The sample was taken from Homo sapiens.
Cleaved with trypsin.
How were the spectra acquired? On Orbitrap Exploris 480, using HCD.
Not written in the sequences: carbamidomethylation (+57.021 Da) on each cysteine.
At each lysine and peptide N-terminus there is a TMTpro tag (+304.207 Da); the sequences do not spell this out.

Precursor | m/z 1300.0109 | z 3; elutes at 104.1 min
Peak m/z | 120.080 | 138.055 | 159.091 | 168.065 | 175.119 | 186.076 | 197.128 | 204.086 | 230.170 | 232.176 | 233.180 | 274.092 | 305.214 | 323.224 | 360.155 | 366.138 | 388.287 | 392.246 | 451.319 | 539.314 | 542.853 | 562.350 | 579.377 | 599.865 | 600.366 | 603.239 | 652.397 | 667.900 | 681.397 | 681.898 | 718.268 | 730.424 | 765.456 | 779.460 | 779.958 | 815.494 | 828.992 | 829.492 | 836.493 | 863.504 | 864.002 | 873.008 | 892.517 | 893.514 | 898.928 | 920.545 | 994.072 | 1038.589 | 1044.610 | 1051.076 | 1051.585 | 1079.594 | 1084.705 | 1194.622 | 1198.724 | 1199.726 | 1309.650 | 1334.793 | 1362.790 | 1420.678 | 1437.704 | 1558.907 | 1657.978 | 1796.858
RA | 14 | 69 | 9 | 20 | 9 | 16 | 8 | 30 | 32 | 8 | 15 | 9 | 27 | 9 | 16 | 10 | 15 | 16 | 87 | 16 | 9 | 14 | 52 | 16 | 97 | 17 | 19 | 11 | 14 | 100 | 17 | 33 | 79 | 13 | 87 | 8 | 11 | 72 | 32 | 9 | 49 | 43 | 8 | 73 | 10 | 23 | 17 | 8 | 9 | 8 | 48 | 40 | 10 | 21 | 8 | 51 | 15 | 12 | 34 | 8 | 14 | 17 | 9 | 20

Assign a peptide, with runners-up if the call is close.
SFIKDYPVVSIEDPFDQDDWGAWQK (prob. 0.99)

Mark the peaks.
  120.080 immonium F
  159.091 immonium W
  197.128 int(PV)
  305.214 intact tag
  360.155 int(DPF)
  392.246 b1
  451.319 y1
  539.314 b2
  542.853 b4^2+
  562.350 y2-17
  579.377 y2
  600.366 b5^2+
  603.239 int(PFDQD)
  652.397 b3
  681.898 b6^2+
  718.268 int(PFDQDD)
  730.424 b7^2+
  765.456 y3
  779.958 b8^2+
  829.492 b9^2+
  836.493 y4
  864.002 b10-18^2+
  873.008 b10^2+
  893.514 y5
  898.928 y12^2+
  920.545 b11-18^2+
  994.072 b12^2+
  1051.585 b13^2+
  1079.594 y6
  1084.705 b4
  1194.622 y7
  1199.726 b5
  1309.650 y8
  1334.793 a6
  1362.790 b6
  1420.678 y9-17
  1437.704 y9
  1558.907 b8
  1657.978 b9
  1796.858 y12

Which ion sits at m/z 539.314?
m/z 539.314 is due to b2, that is, the first 2 residues (SF), charge 1+.

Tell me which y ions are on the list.
y1, y2, y3, y4, y5, y6, y7, y8, y9 and y12.

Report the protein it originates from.
Alpha-enolase (ENO1, P06733), residues 282 to 306.